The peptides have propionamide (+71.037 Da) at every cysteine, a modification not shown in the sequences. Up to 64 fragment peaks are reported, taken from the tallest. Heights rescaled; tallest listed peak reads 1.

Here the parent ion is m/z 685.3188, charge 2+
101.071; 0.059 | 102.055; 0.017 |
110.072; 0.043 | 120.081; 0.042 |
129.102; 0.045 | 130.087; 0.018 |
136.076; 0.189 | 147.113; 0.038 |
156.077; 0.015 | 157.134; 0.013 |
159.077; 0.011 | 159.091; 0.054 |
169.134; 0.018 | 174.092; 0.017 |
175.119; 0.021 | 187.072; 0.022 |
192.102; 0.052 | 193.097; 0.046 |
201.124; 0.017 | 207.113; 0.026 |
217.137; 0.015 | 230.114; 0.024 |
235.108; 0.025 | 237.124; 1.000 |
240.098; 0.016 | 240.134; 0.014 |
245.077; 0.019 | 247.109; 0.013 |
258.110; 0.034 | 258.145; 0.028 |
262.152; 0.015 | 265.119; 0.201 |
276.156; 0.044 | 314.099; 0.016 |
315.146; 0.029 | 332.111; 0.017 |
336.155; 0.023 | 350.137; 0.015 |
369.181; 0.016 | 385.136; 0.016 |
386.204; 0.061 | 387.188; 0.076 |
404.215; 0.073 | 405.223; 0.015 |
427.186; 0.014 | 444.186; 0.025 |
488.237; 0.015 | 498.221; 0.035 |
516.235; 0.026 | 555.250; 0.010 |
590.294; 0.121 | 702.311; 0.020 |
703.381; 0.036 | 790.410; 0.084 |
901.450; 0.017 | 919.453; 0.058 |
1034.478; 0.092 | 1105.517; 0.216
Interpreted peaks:
m/z 147.113: y1 +K
m/z 276.156: y2 +E
m/z 404.215: y3 +Q
m/z 590.294: y4 +W
m/z 703.381: y5 +L
m/z 790.410: y6 +S
m/z 919.453: y7 +E
m/z 1034.478: y8 +D
m/z 1105.517: y9 +A
m/z 265.119: b2 +TY
m/z 336.155: b3 +A
m/z 129.102: y1-H2O
m/z 130.087: y1-NH3
m/z 258.145: y2-H2O
m/z 386.204: y3-H2O
m/z 387.188: y3-NH3
m/z 901.450: y7-H2O
m/z 247.109: b2-H2O
m/z 237.124: a2
m/z 159.077: AD-CO internal
m/z 187.072: AD internal
m/z 201.124: SL internal
m/z 207.113: YA-CO internal
m/z 230.114: QE-CO internal
m/z 235.108: YA internal
m/z 240.098: QE-H2O internal
m/z 245.077: DE internal
m/z 258.110: QE internal
m/z 314.099: DES-H2O internal
m/z 315.146: WQ internal
m/z 332.111: DES internal
m/z 350.137: YAD internal
m/z 444.186: WQE internal
m/z 101.071: imm Q
m/z 102.055: imm E
m/z 136.076: imm Y
m/z 159.091: imm W
Candidate peptides:
#1 TYADESLWQEK (prob. 99%)
Modifications: none; Calculated monoisotopic mass: 1368.6198 Da; Bonds covered: 9 of 10; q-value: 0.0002

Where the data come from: Digest: trypsin. Acquisition instrument: Q Exactive.